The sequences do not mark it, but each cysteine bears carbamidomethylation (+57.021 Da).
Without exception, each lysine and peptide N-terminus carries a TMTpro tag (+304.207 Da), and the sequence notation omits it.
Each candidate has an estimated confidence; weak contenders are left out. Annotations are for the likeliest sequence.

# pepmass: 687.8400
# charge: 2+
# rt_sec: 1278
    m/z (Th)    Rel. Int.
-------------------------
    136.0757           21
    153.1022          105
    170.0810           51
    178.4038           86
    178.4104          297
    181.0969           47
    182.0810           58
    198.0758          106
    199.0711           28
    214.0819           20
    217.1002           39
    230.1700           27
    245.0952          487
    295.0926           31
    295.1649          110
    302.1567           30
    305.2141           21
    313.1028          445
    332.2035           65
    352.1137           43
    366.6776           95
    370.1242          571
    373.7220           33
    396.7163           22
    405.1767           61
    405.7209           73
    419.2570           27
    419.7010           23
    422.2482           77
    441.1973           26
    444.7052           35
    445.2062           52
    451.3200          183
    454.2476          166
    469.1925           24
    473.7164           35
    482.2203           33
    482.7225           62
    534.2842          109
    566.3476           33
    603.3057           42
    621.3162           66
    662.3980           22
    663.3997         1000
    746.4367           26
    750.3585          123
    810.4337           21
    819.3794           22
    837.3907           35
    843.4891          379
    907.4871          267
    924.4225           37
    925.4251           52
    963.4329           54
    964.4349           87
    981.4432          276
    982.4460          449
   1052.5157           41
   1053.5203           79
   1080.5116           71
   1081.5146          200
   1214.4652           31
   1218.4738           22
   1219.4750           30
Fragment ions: 136.0757 = Y immonium | 182.0810 = y(1) | 295.1649 = y(2) | 305.2141 = tag ion | 419.2570 = b(1) | 534.2842 = b(2) | 603.3057 = b(3)-H2O | 621.3162 = b(3) | 750.3585 = b(4) | 819.3794 = b(5)-H2O | 837.3907 = b(5) | 924.4225 = b(6) | 963.4329 = b(7)-H2O | 981.4432 = b(7) | 1052.5157 = a(8) | 1080.5116 = b(8)
Ranked matches:
  NDSESSGVLY [99%]
Monoisotopic mass: 1373.6635 Da; Precursor error: +1.4 ppm; Explained intensity: 15%; Bonds covered: 9 of 9; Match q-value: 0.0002; Organism: Homo sapiens

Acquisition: Derived from Homo sapiens. Experimental condition: strain: HCT116; material: cell lysate; extract: soluble fraction after 48-58 °C heat gradient; multiplexed treatments: water control, O-acetyl-ADP-ribose, ADP-ribose, nicotinamide, NAD, AMP (1 mM each). The protein sample was treated with trypsin for digestion. Acquisition: HCD on Orbitrap Fusion Lumos.